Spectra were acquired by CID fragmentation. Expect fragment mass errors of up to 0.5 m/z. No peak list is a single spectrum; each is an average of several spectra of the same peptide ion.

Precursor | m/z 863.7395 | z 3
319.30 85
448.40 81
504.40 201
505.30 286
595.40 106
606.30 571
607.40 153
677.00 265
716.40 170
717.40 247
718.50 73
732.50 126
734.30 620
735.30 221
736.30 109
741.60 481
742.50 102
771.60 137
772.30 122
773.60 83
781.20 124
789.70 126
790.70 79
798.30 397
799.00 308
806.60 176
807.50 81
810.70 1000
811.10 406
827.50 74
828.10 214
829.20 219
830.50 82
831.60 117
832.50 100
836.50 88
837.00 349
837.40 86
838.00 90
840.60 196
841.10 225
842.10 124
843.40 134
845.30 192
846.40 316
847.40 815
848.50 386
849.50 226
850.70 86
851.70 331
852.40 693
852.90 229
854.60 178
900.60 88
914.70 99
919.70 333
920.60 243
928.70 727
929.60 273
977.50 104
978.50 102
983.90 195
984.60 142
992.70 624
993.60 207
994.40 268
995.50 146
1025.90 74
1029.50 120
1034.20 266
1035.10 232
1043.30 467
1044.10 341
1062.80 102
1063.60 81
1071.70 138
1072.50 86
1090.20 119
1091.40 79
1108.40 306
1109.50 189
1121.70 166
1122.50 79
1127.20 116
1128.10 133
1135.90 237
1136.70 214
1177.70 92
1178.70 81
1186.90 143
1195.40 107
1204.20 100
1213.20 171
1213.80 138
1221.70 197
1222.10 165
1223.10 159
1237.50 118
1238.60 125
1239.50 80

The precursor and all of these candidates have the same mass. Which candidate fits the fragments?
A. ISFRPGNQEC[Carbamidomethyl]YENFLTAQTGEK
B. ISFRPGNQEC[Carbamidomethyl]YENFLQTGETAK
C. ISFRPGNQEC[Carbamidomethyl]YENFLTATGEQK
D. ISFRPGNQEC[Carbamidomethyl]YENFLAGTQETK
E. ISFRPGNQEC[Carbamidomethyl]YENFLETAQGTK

Answer: B
Matches (b and y ions) = 22 for A, 29 for B, 22 for C, 24 for D and 22 for E.

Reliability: 99%
Ion assignments:
319.30: y3
505.30: y5
595.40: b10^2
606.30: y6
607.40: y6 13C
677.00: b11^2
734.30: y7
735.30: y7 13C
741.60: b12^2
772.30: b7
798.30: b13^2
845.30: y14^2
847.40: y8
848.50: y8 13C
928.70: b15^2
992.70: b16^2
994.40: y9
995.50: y9 13C
1029.50: b9
1043.30: y18^2 or b17^2
1071.70: b18^2
1108.40: y10
1109.50: y10 13C
1121.70: y19^2
1135.90: b19^2
1222.10: b21^2
1237.50: y11
1238.60: y21^2